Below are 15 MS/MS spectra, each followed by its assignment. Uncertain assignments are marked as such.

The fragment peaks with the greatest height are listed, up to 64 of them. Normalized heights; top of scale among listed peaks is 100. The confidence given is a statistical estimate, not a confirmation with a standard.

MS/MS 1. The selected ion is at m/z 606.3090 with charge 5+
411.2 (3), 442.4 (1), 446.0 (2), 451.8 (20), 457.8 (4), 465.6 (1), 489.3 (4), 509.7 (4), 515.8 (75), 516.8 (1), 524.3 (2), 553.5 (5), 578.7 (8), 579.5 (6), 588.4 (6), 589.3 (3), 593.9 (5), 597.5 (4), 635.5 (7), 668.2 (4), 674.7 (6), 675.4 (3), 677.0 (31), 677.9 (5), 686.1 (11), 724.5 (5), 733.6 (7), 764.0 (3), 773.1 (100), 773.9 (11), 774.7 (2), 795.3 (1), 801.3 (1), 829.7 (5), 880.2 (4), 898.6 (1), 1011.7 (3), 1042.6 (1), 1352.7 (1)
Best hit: MVEGLM(ox)HDLNITIPVAIHLDHGSSFEK(+8)
Estimated probability: 0.45
Other candidates: M(ox)VEGLMHDLNITIPVAIHLDHGSSFEK(+8) [0.40]
Too few site-determining ions to place the modification firmly.
Peak labels, assuming the first: y8++ 457.8; y13++ 724.5; y14++ 773.1; y14+++ 515.8; y15++ 829.7; y15+++ 553.5; y16++ 880.2; b10++ 578.7; b11++ 635.5; b12++ 686.1; y5-NH3 588.4; y14-H2O++ 764.0; b6 or b12-H2O++ 677.0; y5-NH3 M+1 589.3

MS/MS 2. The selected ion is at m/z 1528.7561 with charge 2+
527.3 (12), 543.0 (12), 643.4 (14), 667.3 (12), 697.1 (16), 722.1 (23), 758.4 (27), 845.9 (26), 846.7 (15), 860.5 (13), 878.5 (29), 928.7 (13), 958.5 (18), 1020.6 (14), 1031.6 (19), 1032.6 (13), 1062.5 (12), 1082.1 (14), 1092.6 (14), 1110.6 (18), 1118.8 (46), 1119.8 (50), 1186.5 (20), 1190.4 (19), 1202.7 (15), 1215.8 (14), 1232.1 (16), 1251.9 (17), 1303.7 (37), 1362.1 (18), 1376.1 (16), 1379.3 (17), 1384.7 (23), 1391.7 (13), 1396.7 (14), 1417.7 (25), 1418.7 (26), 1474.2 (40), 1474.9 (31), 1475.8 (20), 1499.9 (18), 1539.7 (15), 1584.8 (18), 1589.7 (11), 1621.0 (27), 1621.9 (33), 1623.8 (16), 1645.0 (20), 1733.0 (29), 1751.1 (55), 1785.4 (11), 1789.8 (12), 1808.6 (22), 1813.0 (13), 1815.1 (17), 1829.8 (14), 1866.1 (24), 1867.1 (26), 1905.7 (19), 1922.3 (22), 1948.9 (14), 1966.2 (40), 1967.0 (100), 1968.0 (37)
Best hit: STFNNTIVTITDEFGNALSWSSAGALGFK(+8)
Estimated probability: 0.75
Other candidates: n/a
Peak labels: y8 758.4; y10 1031.6; y11 1118.8; y12 1232.1; y15 1474.2; y16 1621.0; y19 1966.2; y17-NH3 1733.0; b8-NH3 860.5; b13-H2O 1418.7; y10 M+1 1032.6; y16 M+1 1621.9

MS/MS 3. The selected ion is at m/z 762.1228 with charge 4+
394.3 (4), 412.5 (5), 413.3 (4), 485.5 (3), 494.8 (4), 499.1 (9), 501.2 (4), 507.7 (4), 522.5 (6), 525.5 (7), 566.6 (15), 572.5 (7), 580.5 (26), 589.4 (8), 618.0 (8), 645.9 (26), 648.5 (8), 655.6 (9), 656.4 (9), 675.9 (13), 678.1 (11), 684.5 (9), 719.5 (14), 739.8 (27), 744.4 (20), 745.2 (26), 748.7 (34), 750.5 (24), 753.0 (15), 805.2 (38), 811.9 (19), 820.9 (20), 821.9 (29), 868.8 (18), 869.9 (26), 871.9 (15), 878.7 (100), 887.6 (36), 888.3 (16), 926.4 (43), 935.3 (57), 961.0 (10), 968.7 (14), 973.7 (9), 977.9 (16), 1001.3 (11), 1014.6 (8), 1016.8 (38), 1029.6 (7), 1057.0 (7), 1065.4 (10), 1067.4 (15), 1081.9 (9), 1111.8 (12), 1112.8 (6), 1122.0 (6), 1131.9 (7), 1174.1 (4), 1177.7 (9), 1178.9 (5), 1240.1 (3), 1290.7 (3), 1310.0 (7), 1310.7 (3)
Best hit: FNK(+8)EEQETYLFLQQHNSDWANIFK(+8)
Estimated probability: 0.99
Other candidates: n/a
Precursor error: -0.6 ppm
Explained intensity: 41%
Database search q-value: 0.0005
Peak labels: y8++ 494.8; y11++ 684.5; y12++ 748.7; y13++ 805.2; y14++ 878.7; y15++ 935.3; y16++ 1016.8; y16+++ 678.1; y17++ 1067.4; y18++ 1131.9; b5 656.4; b8 1014.6; b8++ 507.7; b9 1177.7; b9++ 589.4; b10 1290.7; b10++ 645.9; b11++ 719.5; b16++ 1029.6; b9 M+1 1178.9

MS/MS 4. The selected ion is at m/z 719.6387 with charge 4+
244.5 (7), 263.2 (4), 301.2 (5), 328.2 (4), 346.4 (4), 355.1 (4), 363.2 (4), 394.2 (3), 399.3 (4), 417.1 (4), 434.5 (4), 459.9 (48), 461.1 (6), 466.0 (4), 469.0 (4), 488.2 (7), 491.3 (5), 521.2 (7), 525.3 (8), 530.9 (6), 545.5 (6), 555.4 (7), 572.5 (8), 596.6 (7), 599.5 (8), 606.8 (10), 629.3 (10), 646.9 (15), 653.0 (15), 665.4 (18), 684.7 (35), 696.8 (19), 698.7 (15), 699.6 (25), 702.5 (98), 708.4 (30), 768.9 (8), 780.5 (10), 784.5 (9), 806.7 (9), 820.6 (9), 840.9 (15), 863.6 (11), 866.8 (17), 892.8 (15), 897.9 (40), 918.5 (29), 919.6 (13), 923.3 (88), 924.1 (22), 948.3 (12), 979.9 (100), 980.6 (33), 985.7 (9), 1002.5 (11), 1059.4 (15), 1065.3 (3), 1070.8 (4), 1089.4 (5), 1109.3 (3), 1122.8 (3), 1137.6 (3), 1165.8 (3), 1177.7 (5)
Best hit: SLAQETHEIIETNK(+8)EIIPIYNFVR(+10)
Estimated probability: 0.55
Other candidates: n/a
Peak labels: y4 545.5; y5 708.4; y7 918.5; y7++ 459.9; y22+++ 892.8; b15++ 866.8; b16++ 923.3; b17++ 979.9; b23+++ 897.9; y7 M+1 919.6

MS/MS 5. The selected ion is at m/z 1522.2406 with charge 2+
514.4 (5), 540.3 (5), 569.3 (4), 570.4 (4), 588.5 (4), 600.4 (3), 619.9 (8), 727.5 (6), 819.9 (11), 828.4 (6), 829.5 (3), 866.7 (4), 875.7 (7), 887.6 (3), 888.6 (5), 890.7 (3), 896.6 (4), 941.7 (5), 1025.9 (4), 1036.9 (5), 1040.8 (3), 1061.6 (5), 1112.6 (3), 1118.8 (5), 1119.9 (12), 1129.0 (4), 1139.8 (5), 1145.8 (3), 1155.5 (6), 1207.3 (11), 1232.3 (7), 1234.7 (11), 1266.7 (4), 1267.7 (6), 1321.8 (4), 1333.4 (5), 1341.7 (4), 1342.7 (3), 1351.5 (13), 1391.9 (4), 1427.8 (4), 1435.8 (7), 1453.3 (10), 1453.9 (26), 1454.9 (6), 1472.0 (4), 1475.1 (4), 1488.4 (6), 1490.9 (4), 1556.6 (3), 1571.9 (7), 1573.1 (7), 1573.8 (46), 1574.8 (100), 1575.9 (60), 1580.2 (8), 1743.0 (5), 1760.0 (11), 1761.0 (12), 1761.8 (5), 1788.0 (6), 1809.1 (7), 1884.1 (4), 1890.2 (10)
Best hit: ETLPSIIEGTNESVPQDDTQATFASNIR(+10)
Estimated probability: 0.60
Other candidates: n/a
Peak labels: y5 570.4; y10 1118.8; y14 1573.8; y16 1760.0; y21++ 1145.8; b11 1155.5; y16-NH3 1743.0; b12-H2O 1266.7; b12-NH3 1267.7; b14-NH3 1453.9; b14-NH3 M+1 1454.9; y16 M+1 1761.0

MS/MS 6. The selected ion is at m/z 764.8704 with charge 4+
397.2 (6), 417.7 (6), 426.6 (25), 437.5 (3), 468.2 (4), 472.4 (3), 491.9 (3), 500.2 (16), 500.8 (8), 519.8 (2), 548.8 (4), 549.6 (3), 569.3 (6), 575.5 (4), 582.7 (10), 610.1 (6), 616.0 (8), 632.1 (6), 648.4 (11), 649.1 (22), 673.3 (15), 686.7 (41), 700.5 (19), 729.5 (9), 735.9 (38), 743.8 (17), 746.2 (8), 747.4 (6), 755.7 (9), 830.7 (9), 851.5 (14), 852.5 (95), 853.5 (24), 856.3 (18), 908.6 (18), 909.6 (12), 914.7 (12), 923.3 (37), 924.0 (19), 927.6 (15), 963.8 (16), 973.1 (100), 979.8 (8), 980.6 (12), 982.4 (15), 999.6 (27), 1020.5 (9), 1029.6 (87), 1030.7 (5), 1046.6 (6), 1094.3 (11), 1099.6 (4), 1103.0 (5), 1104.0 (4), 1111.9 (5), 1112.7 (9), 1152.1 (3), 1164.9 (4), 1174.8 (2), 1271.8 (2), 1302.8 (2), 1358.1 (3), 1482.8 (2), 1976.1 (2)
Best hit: IEESDMYLHPDLDTWVIFPWTAGQGK(+8)
Estimated probability: 0.90
Other candidates: n/a
Precursor error: +0.3 ppm
Explained intensity: 59%
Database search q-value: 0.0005
Peak labels: y4 397.2; y5 468.2; y6 569.3; y7 755.7; y8 852.5; y8++ 426.6; y9 999.6; y9++ 500.2; y10 1112.7; b14++ 830.7; b15++ 923.3; b16++ 973.1; b17++ 1029.6; b18++ 1103.0; y9-NH3 982.4; b15-H2O++ 914.7; b16-H2O++ 963.8; b17-H2O++ 1020.5; y18-H2O+++ or b17+++ 686.7; y8 M+1 853.5

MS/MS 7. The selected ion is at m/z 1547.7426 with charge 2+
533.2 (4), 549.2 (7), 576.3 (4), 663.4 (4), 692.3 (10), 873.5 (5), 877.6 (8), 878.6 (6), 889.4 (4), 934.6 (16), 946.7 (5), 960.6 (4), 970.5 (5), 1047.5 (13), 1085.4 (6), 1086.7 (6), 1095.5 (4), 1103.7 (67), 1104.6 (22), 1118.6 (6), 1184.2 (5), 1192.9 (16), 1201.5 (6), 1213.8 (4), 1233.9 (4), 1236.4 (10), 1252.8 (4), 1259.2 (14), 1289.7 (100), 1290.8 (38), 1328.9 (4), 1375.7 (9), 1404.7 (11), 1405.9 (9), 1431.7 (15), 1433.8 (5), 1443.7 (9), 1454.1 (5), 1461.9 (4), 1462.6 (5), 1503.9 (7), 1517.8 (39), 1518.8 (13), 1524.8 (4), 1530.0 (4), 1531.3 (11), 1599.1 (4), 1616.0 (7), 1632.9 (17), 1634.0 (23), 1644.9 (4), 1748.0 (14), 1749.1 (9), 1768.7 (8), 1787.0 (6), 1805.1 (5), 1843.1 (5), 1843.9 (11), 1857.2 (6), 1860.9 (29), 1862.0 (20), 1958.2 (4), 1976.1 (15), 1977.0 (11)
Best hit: ITEYADQLLADLDDLDWPESLKDMQR isolated at M+1
Estimated probability: 0.99
Other candidates: n/a
Explained intensity: 68%
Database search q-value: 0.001
Peak labels: y4 549.2; y7 877.6; y9 1103.7; y10 1289.7; y11 1404.7; y12 1517.8; y13 1632.9; y14 1748.0; y15 1860.9; y16 1976.1; y23++ 1375.7; b8 934.6; b9 1047.5; b10 1118.6; b13 1461.9; y9-NH3 1086.7; y15-H2O 1843.1; y15-NH3 1843.9; b12-H2O 1328.9; b13-H2O 1443.7; b16-H2O 1787.0; a13 1433.8; y9 M+1 1104.6; y10 M+1 1290.8; y12 M+1 1518.8; y14 M+1 1749.1; y15 M+1 1862.0; y16 M+1 1977.0

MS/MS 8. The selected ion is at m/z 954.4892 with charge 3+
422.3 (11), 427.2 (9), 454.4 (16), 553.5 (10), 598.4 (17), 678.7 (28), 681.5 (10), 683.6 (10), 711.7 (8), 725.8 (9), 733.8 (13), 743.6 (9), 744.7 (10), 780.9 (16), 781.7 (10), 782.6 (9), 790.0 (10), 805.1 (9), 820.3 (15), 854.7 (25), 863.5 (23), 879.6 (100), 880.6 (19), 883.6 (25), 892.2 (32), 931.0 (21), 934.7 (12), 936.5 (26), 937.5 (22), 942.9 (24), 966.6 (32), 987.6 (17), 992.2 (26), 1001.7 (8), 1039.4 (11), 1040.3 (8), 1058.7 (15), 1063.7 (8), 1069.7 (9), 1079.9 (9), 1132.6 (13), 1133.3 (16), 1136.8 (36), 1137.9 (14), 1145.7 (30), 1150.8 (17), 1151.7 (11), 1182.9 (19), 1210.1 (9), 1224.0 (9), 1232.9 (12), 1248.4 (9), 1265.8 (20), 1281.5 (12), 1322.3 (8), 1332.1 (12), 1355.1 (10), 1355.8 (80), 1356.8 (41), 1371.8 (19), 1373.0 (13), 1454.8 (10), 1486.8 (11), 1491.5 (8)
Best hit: QFLGQMDK(+8)PDVDTIEGLSPAISIDQK(+8)
Estimated probability: 0.90
Other candidates: n/a
Precursor error: -1.5 ppm
Explained intensity: 31%
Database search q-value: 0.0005
Peak labels: y5 598.4; y7 782.6; y8 879.6; y9 966.6; y11 1136.8; y12 1265.8; b15++ 863.5; b16++ 892.2; b18++ 992.2; b21++ 1132.6; b23++ 1232.9; y8 M+1 880.6; y11 M+1 1137.9

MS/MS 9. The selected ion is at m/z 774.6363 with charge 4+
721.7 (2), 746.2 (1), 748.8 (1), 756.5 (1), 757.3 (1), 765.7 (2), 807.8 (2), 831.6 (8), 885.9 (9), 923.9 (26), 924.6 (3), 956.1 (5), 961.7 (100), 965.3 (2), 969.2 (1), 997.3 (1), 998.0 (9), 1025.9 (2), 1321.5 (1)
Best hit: NVLNYANEQLDEQNK(+8)VTSIDEYK(+8)ESK(+8)
Estimated probability: 0.85
Other candidates: n/a
Precursor error: +0.1 ppm
Explained intensity: 82%
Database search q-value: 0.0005
Peak labels: y20+++ 807.8; y21+++ 831.6; y22+++ 885.9; y23+++ 923.9; y24+++ 961.7

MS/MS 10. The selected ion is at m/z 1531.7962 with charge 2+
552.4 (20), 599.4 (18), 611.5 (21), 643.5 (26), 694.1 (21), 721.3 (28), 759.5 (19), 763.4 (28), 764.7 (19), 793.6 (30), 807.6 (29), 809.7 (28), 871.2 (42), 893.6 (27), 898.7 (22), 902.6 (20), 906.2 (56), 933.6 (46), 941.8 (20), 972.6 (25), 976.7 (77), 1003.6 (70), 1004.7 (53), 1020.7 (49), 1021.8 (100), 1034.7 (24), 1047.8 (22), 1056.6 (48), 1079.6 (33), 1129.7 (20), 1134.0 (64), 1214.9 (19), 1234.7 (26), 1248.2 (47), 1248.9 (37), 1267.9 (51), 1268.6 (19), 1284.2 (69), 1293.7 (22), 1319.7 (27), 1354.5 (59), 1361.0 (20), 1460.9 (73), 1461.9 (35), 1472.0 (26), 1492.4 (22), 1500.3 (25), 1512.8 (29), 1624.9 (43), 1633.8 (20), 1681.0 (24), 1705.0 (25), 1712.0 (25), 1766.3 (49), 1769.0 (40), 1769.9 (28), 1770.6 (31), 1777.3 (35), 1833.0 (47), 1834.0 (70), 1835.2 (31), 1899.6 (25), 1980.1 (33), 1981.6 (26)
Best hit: LQANAAPIQLPIGAEDEFEAIIDLVEM(ox)K(+8)
Estimated probability: 0.25
Other candidates: n/a
Peak labels: y5 643.5; y12 1460.9; y14 1705.0; y16 1833.0; b10 1020.7; b6-NH3 552.4; b10-NH3 1003.6; b10-NH3 M+1 1004.7; y12 M+1 1461.9

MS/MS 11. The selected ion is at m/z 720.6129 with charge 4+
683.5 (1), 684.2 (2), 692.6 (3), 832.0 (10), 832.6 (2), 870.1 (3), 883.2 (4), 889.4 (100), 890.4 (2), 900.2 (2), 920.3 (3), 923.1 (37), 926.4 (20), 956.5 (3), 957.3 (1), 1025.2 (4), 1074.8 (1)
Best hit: LTGDSEEVHIDDLMTVITNK(+8)YDNLK(+8)
Estimated probability: 0.85
Other candidates: n/a
Precursor error: -0.6 ppm
Explained intensity: 88%
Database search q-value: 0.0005
Peak labels: y15++ 900.2; y16++ 956.5; y17++ 1025.2; y21+++ 832.0; y23+++ 889.4; y24+++ 923.1; b17-H2O++ or b17-NH3++ 926.4

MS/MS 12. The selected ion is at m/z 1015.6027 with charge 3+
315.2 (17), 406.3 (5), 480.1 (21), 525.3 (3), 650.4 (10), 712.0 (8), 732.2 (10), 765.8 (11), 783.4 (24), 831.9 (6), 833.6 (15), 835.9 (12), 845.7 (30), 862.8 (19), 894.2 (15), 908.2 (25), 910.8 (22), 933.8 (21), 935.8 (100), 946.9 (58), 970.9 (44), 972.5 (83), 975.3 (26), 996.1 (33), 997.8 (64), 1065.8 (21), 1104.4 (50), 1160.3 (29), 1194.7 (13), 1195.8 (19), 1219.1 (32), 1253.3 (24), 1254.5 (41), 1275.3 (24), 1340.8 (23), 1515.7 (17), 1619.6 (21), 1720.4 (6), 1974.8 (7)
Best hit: ILAK(+8)IK(+8)PQSTVITLEIQGK(+8)M(ox)LSSEGLAK(+8)
Estimated probability: 0.85
Other candidates: n/a
Precursor error: -0.3 ppm
Explained intensity: 18%
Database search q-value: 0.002
Peak labels: y5 525.3; y9++ 480.1; y18++ 975.3; y18+++ 650.4; y23+++ 833.6; b11 1195.8; b17++ 946.9; y25-H2O+++ 910.8; a4 406.3

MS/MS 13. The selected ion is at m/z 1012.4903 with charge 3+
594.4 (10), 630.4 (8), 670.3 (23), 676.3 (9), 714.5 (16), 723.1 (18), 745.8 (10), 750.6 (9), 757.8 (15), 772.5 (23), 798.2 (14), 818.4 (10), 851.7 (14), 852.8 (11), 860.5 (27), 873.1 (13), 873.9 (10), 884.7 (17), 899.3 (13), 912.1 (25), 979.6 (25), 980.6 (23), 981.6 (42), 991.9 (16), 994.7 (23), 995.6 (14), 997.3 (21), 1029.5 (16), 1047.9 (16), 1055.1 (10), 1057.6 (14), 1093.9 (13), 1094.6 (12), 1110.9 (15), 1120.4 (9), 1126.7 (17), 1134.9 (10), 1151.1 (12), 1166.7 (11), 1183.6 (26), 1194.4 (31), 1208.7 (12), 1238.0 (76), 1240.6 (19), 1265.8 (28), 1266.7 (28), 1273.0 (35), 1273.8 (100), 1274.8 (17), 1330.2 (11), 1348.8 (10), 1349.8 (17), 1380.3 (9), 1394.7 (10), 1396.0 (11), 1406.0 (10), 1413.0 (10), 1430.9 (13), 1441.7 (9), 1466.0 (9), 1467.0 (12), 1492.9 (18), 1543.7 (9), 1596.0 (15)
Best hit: AQDELLQNIYQQVGSDWYDVMEALAK(+8)
Estimated probability: 0.90
Other candidates: n/a
Precursor error: +0.6 ppm
Explained intensity: 14%
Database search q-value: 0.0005
Peak labels: y8 884.7; y11 1348.8; y13 1492.9; y15++ 860.5; b13 1543.7; b13++ 772.5; b24++ 1406.0; y6 or b6 670.3; y20++ or b20++ 1183.6

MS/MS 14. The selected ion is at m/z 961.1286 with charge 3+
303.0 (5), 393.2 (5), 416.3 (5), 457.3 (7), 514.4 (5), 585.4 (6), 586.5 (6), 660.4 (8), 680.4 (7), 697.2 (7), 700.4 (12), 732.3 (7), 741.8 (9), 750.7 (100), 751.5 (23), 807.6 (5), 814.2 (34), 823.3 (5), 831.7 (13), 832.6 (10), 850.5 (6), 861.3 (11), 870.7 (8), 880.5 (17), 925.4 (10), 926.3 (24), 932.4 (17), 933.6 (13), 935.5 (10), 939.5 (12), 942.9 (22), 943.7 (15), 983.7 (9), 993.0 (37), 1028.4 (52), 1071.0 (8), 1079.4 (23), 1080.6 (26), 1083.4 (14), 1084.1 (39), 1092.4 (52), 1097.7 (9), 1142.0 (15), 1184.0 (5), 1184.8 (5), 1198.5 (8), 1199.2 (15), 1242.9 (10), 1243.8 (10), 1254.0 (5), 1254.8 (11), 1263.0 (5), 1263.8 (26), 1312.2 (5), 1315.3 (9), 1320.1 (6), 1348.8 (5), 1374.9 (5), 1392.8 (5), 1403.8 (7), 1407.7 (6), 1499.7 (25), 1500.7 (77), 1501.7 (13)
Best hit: EIIENVQADELPTEESDDLK(+8)EYQR(+10)
Estimated probability: 0.99
Other candidates: n/a
Precursor error: +0.3 ppm
Explained intensity: 30%
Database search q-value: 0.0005
Peak labels: y9++ 586.5; y13++ 814.2; y15++ 935.5; y16++ 993.0; y17++ 1028.4; y18++ 1092.4; y19++ 1142.0; y20++ 1199.2; y21++ 1263.8; y22++ 1320.1; b19++ 1071.0; a4 457.3; y22+++ or b8-NH3 880.5; b11 or y21-H2O++ 1254.8

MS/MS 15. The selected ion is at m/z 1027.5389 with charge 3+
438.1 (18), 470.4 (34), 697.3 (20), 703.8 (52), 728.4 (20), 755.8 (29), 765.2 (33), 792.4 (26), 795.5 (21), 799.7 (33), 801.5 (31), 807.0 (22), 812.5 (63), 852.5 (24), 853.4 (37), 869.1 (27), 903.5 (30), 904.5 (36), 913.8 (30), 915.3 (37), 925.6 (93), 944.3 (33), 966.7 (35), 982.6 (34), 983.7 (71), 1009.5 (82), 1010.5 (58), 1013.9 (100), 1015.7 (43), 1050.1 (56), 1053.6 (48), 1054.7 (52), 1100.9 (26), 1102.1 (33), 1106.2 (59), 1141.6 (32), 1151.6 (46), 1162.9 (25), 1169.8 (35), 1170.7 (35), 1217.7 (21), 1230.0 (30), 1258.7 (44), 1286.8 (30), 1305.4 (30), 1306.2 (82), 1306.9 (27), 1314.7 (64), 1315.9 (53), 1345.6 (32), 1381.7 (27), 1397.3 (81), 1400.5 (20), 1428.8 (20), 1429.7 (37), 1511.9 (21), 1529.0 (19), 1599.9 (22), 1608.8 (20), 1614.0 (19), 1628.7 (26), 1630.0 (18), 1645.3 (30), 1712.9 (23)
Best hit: QNEAIQAITATQTSATQAVTAEFSKIVEK isolated at M+2
Estimated probability: 0.75
Other candidates: n/a
Peak labels: y10 1151.6; y21++ 1106.2; y22++ 1162.9; y26+++ 903.5; b11 1141.6; b15 1529.0; b15++ 765.2; b16 1630.0; b18++ 915.3; b15-H2O++ 755.8

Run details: The sample analysed here came from Staphylococcus aureus subsp. aureus str. Newman. The protease here was trypsin. Fragment tolerance: 0.5 m/z.